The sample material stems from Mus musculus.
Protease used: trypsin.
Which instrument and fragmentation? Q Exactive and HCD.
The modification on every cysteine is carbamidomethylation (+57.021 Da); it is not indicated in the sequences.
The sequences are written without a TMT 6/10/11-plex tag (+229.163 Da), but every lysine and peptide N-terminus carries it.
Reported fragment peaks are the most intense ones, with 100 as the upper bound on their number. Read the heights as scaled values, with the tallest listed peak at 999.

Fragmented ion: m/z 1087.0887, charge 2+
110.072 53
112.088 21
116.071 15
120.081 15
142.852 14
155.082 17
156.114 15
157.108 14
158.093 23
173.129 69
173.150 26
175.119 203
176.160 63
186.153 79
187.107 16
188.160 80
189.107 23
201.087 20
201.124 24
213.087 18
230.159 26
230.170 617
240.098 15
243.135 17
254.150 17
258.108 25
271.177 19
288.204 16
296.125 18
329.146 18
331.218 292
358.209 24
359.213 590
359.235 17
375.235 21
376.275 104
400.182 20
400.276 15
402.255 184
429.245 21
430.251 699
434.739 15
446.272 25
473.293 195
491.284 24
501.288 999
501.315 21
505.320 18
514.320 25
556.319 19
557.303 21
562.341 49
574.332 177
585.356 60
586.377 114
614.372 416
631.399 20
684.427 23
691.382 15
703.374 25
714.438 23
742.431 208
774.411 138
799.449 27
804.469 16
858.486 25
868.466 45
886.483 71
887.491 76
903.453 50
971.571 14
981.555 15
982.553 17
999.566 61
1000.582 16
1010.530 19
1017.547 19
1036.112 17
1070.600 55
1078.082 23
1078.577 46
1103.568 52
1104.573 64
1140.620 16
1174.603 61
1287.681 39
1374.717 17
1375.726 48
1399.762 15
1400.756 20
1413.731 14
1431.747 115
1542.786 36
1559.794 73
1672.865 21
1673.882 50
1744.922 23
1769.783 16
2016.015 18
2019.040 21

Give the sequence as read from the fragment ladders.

The precursor at m/z 1087.0887, charge 2+, has a neutral mass of 2172.163 Da.

Reading the y ions from the C-terminus, with water plus a proton (19.018) as the start:
y1 175.119: +156.101 = R
y2 288.204: +113.085 = L/I
y3 375.235: +87.031 = S
y4 446.272: +71.037 = A
y5 574.332: +128.060 = Q
y6 703.374: +129.042 = E
y7 774.411: +71.037 = A
y8 903.453: +129.042 = E
y10 1103.568: +200.115 = a gap, perhaps L/I + S, or T + V
y11 1174.603: +71.035 = A
y12 1287.681: +113.078 = L/I
y13 1374.717: +87.036 = S
y14 1431.747: +57.030 = G
y15 1559.794: +128.047 = Q
Going from the last y ion to the whole peptide (MH+): 613.38 = residues left unassigned

The b ladder begins at 1.007 (a proton) and is read from the N-terminus:
b1 359.213: +358.206 = E with the terminal +229.16
b2 430.251: +71.038 = A
b3 501.288: +71.037 = A
b4 614.372: +113.084 = L/I
b5 742.431: +128.059 = Q
b6 799.449: +57.018 = G
b7 886.483: +87.034 = S
b8 999.566: +113.083 = L/I
b9 1070.600: +71.034 = A
b ion 1399.762: +329.162 = residues left unassigned

Sequence with mass gaps: EAALQGSLA[200.115]EAEQASLR. L is written for L/I.

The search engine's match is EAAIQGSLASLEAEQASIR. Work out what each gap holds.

- SL: calculated 200.116, observed 200.115
The peptide's calculated mass is 2172.159 Da.

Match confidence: almost certain
Assignments: {"immonium R-NH3": 112.088, "y1-H2O": 157.108, "y1-NH3": 158.093, "int(SL-CO)": 173.129, "y1": 175.119, "int(EA)": 201.087, "int(SL)": 201.124, "intact tag": 230.170, "int(EQ-H2O)": 240.098, "int(LE)": 243.135, "int(EQ)": 258.108, "y2-NH3": 271.177, "y2": 288.204, "int(AEQ)": 329.146, "a1": 331.218, "y3-NH3": 358.209, "b1": 359.213, "y3": 375.235, "int(AEQA)": 400.182, "a2": 402.255, "y4-NH3": 429.245, "b2": 430.251, "y4": 446.272, "a3": 473.293, "b3": 501.288, "y5-H2O": 556.319, "y5-NH3": 557.303, "y5": 574.332, "a4": 586.377, "b4": 614.372, "y6": 703.374, "a5": 714.438, "b5": 742.431, "y7": 774.411, "b6": 799.449, "a7": 858.486, "b7-H2O": 868.466, "b7": 886.483, "b7 13C": 887.491, "y8": 903.453, "a8": 971.571, "b8-H2O": 981.555, "b8-H2O 13C": 982.553, "b8": 999.566, "b9": 1070.600, "parent-H2O++": 1078.082, "parent-NH3++": 1078.577, "y10": 1103.568, "y10 13C": 1104.573, "b10-NH3": 1140.620, "y11": 1174.603, "y12": 1287.681, "y13": 1374.717, "b12": 1399.762, "b12 13C": 1400.756, "y14-H2O": 1413.731, "y14": 1431.747, "y15-NH3": 1542.786, "y15": 1559.794}